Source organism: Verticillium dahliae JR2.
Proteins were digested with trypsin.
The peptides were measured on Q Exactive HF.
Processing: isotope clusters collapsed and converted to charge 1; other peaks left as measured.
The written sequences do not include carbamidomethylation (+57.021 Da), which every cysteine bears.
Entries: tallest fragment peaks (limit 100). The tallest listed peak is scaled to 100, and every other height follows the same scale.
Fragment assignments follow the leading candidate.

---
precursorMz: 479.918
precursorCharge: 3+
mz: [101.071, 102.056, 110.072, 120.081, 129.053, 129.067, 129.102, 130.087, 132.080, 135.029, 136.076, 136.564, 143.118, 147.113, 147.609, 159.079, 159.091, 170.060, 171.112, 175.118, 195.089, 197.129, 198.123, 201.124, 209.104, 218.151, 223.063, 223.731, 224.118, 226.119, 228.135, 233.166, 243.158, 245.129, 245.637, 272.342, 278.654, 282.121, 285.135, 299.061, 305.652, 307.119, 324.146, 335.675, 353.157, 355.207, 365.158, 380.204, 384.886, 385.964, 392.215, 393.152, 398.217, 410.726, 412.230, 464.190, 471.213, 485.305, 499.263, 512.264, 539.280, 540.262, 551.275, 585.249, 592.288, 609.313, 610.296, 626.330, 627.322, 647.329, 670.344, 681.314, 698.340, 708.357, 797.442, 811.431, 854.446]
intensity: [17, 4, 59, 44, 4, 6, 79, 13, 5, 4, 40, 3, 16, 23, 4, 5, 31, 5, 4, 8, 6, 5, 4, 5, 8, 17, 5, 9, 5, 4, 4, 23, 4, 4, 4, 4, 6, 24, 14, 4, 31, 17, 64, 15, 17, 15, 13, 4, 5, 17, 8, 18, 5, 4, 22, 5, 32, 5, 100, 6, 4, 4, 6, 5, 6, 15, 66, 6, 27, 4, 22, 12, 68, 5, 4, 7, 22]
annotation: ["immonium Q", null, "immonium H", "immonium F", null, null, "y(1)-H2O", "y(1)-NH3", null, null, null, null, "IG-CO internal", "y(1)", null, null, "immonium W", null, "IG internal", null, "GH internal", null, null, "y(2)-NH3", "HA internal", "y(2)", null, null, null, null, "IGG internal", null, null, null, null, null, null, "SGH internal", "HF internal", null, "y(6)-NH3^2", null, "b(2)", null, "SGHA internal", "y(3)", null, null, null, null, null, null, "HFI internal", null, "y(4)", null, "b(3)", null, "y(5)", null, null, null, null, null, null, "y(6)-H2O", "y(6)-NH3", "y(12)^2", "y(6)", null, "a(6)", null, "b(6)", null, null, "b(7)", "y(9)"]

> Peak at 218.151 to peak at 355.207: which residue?
gap=137.056; residue=histidine (H); residue mass=137.059

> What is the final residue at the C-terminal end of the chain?
Lysine, K.

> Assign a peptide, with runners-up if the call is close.
#1 WHFIGGLQSGHAK (0.99)

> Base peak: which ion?
Ion y(5) is the peak at m/z 499.263: the last 5 residues (SGHAK), charge 1+.

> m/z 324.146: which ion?
The annotation at m/z 324.146 is b(2), which stands for the first 2 residues (WH), charge 1+.

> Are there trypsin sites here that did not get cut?
No missed sites.

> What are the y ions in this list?
y1, y2, y3, y4, y5, y6, y9 and y12.